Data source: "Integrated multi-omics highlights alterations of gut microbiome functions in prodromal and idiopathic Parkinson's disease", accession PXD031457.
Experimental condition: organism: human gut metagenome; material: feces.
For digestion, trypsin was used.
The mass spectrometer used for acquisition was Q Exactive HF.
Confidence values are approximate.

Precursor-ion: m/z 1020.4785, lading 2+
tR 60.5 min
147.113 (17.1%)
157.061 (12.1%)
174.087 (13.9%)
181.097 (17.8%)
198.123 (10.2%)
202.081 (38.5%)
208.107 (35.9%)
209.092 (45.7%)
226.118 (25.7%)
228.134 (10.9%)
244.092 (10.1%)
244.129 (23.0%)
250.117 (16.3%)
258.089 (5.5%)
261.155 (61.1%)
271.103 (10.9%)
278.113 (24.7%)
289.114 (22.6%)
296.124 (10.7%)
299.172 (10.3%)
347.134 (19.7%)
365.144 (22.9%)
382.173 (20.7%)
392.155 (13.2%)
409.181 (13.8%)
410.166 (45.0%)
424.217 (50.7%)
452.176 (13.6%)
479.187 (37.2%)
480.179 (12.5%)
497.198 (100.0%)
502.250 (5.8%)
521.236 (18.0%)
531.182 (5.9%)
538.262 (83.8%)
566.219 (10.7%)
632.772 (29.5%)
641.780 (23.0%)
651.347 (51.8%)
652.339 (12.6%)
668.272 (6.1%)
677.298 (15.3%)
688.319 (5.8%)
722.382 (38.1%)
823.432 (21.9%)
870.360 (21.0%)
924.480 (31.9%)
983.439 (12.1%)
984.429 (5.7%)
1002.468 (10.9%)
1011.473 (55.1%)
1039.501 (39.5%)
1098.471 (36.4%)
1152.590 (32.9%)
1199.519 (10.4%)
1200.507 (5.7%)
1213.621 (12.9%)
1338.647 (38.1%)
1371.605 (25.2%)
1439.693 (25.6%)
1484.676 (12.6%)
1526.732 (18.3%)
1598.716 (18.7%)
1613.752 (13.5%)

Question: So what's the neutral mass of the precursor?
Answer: The value is 2038.942 Da, the product of (m/z − 1.00728) and 2.

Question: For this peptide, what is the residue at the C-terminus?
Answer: K = lysine.

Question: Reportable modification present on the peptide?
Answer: No, none.

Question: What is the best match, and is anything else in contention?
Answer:
  QPSNSSTGELDTTALNYNK: 0.99

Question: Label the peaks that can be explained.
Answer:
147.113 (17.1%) y1
157.061 (12.1%) ?
174.087 (13.9%) int SN-CO
181.097 (17.8%) ?
198.123 (10.2%) a2
202.081 (38.5%) int SN
208.107 (35.9%) b2-H2O
209.092 (45.7%) b2-NH3
226.118 (25.7%) b2
228.134 (10.9%) int LN
244.092 (10.1%) ?
244.129 (23.0%) y2-NH3
250.117 (16.3%) int NY-CO
258.089 (5.5%) ?
261.155 (61.1%) y2
271.103 (10.9%) int SNS-H2O
278.113 (24.7%) int NY
289.114 (22.6%) int SNS
296.124 (10.7%) b3-NH3
299.172 (10.3%) int ALN
347.134 (19.7%) ?
365.144 (22.9%) ?
382.173 (20.7%) ?
392.155 (13.2%) int NYN
409.181 (13.8%) b4-H2O
410.166 (45.0%) b4-NH3
424.217 (50.7%) y3
452.176 (13.6%) ?
479.187 (37.2%) ?
480.179 (12.5%) ?
497.198 (100.0%) b5-NH3
502.250 (5.8%) ?
521.236 (18.0%) y4-NH3
531.182 (5.9%) ?
538.262 (83.8%) y4
566.219 (10.7%) ?
632.772 (29.5%) ?
641.780 (23.0%) ?
651.347 (51.8%) y5
652.339 (12.6%) ?
668.272 (6.1%) ?
677.298 (15.3%) ?
688.319 (5.8%) ?
722.382 (38.1%) y6
823.432 (21.9%) y7
870.360 (21.0%) b9-H2O
924.480 (31.9%) y8
983.439 (12.1%) b10-H2O
984.429 (5.7%) b10-NH3
1002.468 (10.9%) ?
1011.473 (55.1%) precursor-H2O++
1039.501 (39.5%) y9
1098.471 (36.4%) b11-H2O
1152.590 (32.9%) y10
1199.519 (10.4%) b12-H2O
1200.507 (5.7%) b12-NH3
1213.621 (12.9%) ?
1338.647 (38.1%) y12
1371.605 (25.2%) b14-H2O
1439.693 (25.6%) y13
1484.676 (12.6%) b15-H2O
1526.732 (18.3%) y14
1598.716 (18.7%) b16-H2O
1613.752 (13.5%) y15